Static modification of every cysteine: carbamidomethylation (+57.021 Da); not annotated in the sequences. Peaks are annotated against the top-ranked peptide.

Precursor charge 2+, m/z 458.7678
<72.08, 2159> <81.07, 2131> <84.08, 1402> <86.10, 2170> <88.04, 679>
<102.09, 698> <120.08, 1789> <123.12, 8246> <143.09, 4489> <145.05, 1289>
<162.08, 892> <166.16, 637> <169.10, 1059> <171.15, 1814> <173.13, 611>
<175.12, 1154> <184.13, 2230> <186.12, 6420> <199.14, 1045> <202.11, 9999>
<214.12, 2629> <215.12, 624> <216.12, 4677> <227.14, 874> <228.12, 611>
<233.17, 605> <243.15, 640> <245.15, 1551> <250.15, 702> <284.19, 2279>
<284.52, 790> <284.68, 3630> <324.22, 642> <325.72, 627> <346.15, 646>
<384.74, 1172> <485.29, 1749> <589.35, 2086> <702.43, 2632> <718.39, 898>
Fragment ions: {"72.08": "Imm-V", "86.10": "Imm-L/I", "88.04": "Imm-D", "171.15": "a2", "175.12": "y1", "199.14": "b2", "718.39": "y6"}
Putative peptide: VVLLDMAR [85%]
Molecular formula: C40H73N11O11S
Theoretical neutral mass: 915.5212 Da
Intensity explained: 12%
Bonds covered: 2 of 7
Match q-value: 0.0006
From protein: Predicted mitochondrial protein (Esi_0057_0051, D7G4I1)
Neutral mass: 915.521 Da
Stretches of unproven order: L3-A7

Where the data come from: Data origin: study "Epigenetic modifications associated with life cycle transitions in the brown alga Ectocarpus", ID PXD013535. Sample species: Ectocarpus siliculosus. Sample details: strain: Ec32; material: histones from isolated nuclei; extract: acid-extracted histones, SDS-PAGE gel band, protease digest. Digestion of the proteins employed trypsin. Fragmentation was carried out by HCD, with Q Exactive HF-X as the instrument.